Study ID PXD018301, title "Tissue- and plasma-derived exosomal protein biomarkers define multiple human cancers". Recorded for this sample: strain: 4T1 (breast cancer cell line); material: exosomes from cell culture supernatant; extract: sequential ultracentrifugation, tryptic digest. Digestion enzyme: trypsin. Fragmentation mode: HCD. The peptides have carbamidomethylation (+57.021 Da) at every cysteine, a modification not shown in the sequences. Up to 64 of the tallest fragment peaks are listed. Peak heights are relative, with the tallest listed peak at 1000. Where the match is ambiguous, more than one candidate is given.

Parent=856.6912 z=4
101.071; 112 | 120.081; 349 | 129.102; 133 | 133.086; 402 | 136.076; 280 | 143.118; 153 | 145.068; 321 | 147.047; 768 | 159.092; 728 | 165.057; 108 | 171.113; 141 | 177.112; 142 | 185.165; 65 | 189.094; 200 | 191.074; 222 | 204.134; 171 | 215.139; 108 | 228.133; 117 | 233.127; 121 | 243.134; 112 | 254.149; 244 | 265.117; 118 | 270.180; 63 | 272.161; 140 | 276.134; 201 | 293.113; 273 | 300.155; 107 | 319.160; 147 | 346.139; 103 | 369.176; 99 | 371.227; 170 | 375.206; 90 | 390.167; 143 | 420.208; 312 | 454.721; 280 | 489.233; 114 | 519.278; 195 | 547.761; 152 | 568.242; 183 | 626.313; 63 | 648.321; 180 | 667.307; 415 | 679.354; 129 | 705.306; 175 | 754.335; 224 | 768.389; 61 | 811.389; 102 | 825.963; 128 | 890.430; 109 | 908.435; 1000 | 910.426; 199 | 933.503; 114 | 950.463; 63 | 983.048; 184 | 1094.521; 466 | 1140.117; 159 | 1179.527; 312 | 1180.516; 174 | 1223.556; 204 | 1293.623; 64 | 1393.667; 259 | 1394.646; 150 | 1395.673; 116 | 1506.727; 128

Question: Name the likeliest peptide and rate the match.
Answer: YEFQVSPVGDGLAALGTLVLGLEWPYEVTN(+0.98)GK - 0.99

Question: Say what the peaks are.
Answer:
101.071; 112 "imm(Q)" | 120.081; 349 "imm(F)" | 129.102; 133 "y1-18" | 133.086; 402 "unassigned" | 136.076; 280 "imm(Y)" | 143.118; 153 "int GL-28" | 145.068; 321 "unassigned" | 147.047; 768 "unassigned" | 159.092; 728 "imm(W)" | 165.057; 108 "unassigned" | 171.113; 141 "int GL" | 177.112; 142 "unassigned" | 185.165; 65 "unassigned" | 189.094; 200 "unassigned" | 191.074; 222 "unassigned" | 204.134; 171 "y2" | 215.139; 108 "int TL" | 228.133; 117 "int QV" | 233.127; 121 "unassigned" | 243.134; 112 "int LE" | 254.149; 244 "int PVG" | 265.117; 118 "a2" | 270.180; 63 "int VLG" | 272.161; 140 "int LGT" | 276.134; 201 "int FQ" | 293.113; 273 "b2" | 300.155; 107 "int GLE" | 319.160; 147 "y3" | 346.139; 103 "unassigned" | 369.176; 99 "int PVGD" | 371.227; 170 "int GTLV" | 375.206; 90 "unassigned" | 390.167; 143 "int PYE" | 420.208; 312 "y4" | 454.721; 280 "y8^2" | 489.233; 114 "int PYEV" | 519.278; 195 "y5" | 547.761; 152 "y9^2" | 568.242; 183 "b4" | 626.313; 63 "unassigned" | 648.321; 180 "y6" | 667.307; 415 "b5" | 679.354; 129 "unassigned" | 705.306; 175 "int PYEVTN(+0.98)" | 754.335; 224 "b6" | 768.389; 61 "unassigned" | 811.389; 102 "y7" | 825.963; 128 "unassigned" | 890.430; 109 "y8-18" | 908.435; 1000 "y8" | 910.426; 199 "unassigned" | 933.503; 114 "unassigned" | 950.463; 63 "b8" | 983.048; 184 "unassigned" | 1094.521; 466 "y9" | 1140.117; 159 "unassigned" | 1179.527; 312 "b11" | 1180.516; 174 "unassigned" | 1223.556; 204 "y10" | 1293.623; 64 "unassigned" | 1393.667; 259 "y12" | 1394.646; 150 "unassigned" | 1395.673; 116 "unassigned" | 1506.727; 128 "y13"

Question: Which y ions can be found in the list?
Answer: y2, y3, y4, y5, y6, y7, y8, y9, y10, y12 and y13.

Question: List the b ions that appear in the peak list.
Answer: b2, b4, b5, b6, b8 and b11.

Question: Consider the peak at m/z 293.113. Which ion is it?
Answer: m/z 293.113: b2, the first 2 residues (YE), charge 1+.

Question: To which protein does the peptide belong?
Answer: Integrin alpha-3 (Itga3, Q62470, Mus musculus), residues 799 to 830.